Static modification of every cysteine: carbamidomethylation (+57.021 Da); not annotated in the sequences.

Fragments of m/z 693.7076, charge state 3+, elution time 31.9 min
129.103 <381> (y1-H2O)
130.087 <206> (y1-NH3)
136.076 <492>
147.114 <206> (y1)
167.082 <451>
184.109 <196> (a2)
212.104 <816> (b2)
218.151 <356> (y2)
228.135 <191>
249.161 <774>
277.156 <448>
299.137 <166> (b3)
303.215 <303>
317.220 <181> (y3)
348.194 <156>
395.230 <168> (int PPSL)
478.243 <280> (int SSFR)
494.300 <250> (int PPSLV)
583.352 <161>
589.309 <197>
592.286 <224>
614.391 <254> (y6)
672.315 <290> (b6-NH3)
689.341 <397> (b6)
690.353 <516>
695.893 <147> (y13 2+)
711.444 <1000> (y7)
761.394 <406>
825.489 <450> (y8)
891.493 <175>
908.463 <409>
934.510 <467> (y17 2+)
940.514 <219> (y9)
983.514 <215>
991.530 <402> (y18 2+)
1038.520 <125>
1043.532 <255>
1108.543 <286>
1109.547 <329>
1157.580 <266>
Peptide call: PNSSFRPPQKDNPPSLVAK
Probability: 99%
Modified residues: none | Precursor mass error: +4.8 ppm | Organism: Homo sapiens

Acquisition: The biological material was derived from Homo sapiens. Enzyme: trypsin. Which fragmentation method? HCD.